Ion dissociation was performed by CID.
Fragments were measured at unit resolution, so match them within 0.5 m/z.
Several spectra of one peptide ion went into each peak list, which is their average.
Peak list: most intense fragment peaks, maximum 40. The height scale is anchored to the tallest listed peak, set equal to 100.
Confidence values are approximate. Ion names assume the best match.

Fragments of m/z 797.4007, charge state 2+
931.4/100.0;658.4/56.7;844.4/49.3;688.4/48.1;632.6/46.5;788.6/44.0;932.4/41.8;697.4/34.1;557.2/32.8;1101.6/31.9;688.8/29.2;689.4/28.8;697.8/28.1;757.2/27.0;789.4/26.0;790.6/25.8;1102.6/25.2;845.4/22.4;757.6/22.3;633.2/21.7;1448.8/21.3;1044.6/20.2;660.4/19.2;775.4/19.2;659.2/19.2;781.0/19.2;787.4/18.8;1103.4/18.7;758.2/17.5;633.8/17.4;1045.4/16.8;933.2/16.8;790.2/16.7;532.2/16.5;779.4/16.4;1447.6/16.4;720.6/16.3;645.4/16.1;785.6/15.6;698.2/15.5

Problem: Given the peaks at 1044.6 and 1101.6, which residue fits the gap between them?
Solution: Observed 57.0, residue mass 57.0, matched to glycine (G).

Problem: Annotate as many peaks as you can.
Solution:
y8: 931.4
y5: 658.4
y7: 844.4
y11^2+: 632.6
p-18^2+: 788.6
y8 iso1: 932.4
y12^2+: 697.4
y4: 557.2
y10: 1101.6
y6: 757.2
y10 iso1: 1102.6
y7 iso1: 845.4
y9: 1044.6
y9 iso1: 1045.4
b5-18: 532.2
b13: 1447.6
b6-18: 645.4

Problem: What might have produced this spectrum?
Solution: TVEYGLSSVTC[+57.0215]HLK (high)

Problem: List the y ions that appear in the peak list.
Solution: y4, y5, y6, y7, y8, y9, y10, y11 and y12.

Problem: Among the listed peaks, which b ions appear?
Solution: b13.

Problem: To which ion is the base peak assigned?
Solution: m/z 931.4 is identified as y8, representing the last 8 residues (SSVTCHLK), charge 1+.

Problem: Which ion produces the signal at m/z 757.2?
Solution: The annotation at m/z 757.2 is y6, which stands for the last 6 residues (VTCHLK), charge 1+.